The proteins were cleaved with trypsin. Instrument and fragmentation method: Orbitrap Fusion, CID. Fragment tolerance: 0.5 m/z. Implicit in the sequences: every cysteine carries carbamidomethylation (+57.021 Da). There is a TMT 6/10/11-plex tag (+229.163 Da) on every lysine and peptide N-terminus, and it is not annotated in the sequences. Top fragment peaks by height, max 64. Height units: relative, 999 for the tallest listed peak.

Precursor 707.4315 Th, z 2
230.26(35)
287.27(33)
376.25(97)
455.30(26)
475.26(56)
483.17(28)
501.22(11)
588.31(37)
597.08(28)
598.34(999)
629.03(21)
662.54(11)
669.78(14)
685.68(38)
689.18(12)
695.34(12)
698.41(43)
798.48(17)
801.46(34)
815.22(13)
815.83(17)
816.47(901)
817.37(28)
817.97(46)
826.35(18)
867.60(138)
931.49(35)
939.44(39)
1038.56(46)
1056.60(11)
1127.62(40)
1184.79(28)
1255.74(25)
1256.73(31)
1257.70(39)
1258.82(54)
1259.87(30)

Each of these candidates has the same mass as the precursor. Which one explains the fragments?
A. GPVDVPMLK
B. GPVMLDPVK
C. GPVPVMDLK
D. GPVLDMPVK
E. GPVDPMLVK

It is E, GPVDPMLVK.

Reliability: very high
Ion assignments: 376.25 [y(1)], 475.26 [y(2)], 588.31 [y(3)], 816.47 [y(5)], 931.49 [y(6)], 1127.62 [y(8)], 287.27 [b(1)], 483.17 [b(3)], 598.34 [b(4)], 695.34 [b(5)], 826.35 [b(6)], 939.44 [b(7)], 1038.56 [b(8)], 455.30 [a(3)], 698.41 [parent-18^2], 817.37 [y(5) iso1]